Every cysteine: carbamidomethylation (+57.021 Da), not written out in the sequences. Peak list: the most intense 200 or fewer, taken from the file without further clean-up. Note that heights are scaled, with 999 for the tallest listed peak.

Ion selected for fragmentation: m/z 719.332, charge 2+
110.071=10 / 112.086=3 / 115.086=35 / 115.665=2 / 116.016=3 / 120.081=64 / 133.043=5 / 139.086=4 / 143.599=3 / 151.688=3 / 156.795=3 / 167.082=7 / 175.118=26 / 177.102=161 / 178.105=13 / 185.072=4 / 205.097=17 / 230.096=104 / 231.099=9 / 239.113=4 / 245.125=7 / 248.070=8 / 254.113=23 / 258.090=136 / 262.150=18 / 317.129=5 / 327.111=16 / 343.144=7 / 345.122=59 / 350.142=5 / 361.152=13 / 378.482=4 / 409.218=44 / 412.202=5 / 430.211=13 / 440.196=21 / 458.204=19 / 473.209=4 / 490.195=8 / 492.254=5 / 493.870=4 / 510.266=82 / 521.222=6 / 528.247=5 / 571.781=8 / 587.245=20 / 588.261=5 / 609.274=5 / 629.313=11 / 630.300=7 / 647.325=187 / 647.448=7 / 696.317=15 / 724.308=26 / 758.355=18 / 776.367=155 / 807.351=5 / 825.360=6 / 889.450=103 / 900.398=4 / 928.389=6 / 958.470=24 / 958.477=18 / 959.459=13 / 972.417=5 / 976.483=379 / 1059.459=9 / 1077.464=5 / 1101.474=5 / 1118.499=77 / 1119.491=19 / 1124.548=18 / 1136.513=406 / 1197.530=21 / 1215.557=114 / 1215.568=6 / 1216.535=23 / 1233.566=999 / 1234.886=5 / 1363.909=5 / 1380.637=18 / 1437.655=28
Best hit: GFPCSLEHTFSR
Estimated confidence: 99%
Mods: only the fixed ones | Calculated monoisotopic mass: 1436.6507 Da | Explained intensity: 91% | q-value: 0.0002 | Precursor neutral mass: 1436.649 Da | Order not shown by the fragments: none
Interpreted peaks:
110.071 Imm-H
112.086 Imm-R-NH3
120.081 Imm-F
133.043 Imm-C(cam)
175.118 y1
177.102 a2
178.105 a2 M+1
205.097 b2
230.096 PC-CO internal
231.099 PC-CO internal M+1
239.113 HT internal
245.125 y2-NH3
248.070 CS internal
258.090 PC internal
262.150 y2
327.111 PCS-H2O internal
343.144 CSL-H2O internal
345.122 PCS internal
361.152 CSL internal
409.218 y3
458.204 PCSL internal
473.209 HTFS internal
490.195 CSLE internal
492.254 y4-H2O
510.266 y4
587.245 PCSLE internal
629.313 y5-H2O
630.300 y5-NH3
647.325 y5
724.308 PCSLEH internal
758.355 y6-H2O
776.367 y6
889.450 y7
900.398 a8
928.389 b8
958.477 y8-H2O
959.459 y8-NH3
976.483 y8
1118.499 y9-H2O
1136.513 y9
1215.557 y10-H2O
1216.535 y10-NH3
1233.566 y10
1380.637 y11
1437.655 parent

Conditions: Sample details: material: cells. Protein cleavage by trypsin. The measurements were made on Orbitrap Fusion Lumos.